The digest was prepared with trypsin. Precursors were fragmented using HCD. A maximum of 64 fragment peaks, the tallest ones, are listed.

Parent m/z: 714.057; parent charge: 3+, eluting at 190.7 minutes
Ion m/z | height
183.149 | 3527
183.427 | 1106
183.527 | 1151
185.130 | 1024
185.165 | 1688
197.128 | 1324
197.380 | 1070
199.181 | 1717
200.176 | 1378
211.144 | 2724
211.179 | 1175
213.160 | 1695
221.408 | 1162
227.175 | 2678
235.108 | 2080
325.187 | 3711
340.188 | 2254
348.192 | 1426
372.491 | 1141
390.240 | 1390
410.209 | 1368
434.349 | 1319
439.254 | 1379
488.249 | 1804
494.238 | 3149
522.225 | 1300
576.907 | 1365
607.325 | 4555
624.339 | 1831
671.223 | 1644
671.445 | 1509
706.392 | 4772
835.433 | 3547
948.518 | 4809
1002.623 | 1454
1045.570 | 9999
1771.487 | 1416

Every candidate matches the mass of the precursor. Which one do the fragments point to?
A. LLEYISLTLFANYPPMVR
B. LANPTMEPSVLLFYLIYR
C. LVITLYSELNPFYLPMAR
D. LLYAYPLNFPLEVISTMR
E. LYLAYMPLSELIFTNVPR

D; LLYAYPLNFPLEVISTMR. The counts of b and y ions that match are 1 for A, 1 for B, 1 for C, 9 for D and 2 for E.

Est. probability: 99%
Fragment ions:
y9 1045.570
b8 948.518
y6 706.392
y5 607.325
int. PLN 325.187
y7 835.433
int. PL-CO 183.149
y4 494.238
int. PL 211.144
b2 227.175
int. PLE 340.188
int. YA 235.108
b5 624.339
int. YPLN 488.249
a2 199.181
int. VI 213.160
int. VI-CO 185.165
int. LYA 348.192
b3 390.240
int. PLEV 439.254